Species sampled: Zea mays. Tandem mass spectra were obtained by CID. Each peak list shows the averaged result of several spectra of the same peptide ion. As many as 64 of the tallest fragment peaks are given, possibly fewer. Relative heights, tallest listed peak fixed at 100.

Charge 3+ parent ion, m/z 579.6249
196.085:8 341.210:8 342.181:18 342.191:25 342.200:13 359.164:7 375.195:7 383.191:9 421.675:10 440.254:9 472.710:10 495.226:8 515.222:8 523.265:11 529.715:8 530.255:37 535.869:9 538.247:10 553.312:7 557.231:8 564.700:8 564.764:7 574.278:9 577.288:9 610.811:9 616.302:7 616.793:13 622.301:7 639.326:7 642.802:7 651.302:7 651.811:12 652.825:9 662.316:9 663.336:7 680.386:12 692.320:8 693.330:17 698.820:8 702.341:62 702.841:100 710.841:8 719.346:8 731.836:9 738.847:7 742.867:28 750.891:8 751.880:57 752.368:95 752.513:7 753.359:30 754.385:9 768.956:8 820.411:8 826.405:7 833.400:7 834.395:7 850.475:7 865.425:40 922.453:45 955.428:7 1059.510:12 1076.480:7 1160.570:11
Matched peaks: 375.195 y(3); 651.302 y(5); 752.368 y(6); 865.425 y(7); 922.453 y(8); 1059.510 y(9); 530.255 y(9)++; 1160.570 y(10); 616.302 y(11)++; 651.811 y(12)++; 702.341 y(13)++; 751.880 y(14)++; 833.400 y(15)++; 577.288 b(6); 642.802 y(12)-H2O++; 693.330 y(13)-H2O++; 742.867 y(14)-H2O++; 702.841 y(13)++ 13C; 753.359 y(6) 13C
Candidate peptides: {"AYVTAATHGLTEFAER": "confident"}
PTMs: none; Calculated mass: 1735.8529 Da; Bond coverage: 12 of 15; Stretches of unproven order: E12-F13, A14-R16